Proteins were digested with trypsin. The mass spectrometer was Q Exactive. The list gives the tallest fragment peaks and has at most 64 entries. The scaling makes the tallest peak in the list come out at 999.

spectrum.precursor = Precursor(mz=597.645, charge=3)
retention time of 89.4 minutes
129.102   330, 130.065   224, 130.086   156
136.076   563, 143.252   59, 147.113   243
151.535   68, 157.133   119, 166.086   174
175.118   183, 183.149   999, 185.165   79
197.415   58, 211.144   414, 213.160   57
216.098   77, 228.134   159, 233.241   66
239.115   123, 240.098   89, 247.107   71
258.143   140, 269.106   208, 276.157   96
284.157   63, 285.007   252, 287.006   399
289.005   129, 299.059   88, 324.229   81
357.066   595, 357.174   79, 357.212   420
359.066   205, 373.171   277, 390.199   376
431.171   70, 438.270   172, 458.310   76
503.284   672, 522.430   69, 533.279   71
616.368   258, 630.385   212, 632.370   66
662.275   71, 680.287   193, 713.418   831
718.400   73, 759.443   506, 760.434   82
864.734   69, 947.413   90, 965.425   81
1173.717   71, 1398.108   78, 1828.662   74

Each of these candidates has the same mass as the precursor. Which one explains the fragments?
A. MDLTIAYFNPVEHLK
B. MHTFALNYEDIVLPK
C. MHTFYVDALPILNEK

Choice C, MHTFYVDALPILNEK. b and y ions matched to peaks: 1 for A, 2 for B and 10 for C.

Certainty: confident, 99%
Annotation: 183.15 -> int(LP-CO) | 713.42 -> y6 | 503.28 -> y4 | 136.08 -> immonium Y | 357.21 -> y6²⁺ | 211.14 -> int(LP) | 390.20 -> y3 | 129.10 -> y1-H2O | 373.17 -> y3-NH3 | 616.37 -> y5 | 147.11 -> y1 | 269.11 -> b2 | 680.29 -> b5 | 438.27 -> int(PILN) | 228.13 -> int(LN) | 130.09 -> y1-NH3 | 258.14 -> y2-H2O | 239.12 -> int(HT) | 276.16 -> y2 | 947.41 -> b8-H2O | 965.43 -> b8 | 324.23 -> int(LPI) | 662.28 -> b5-H2O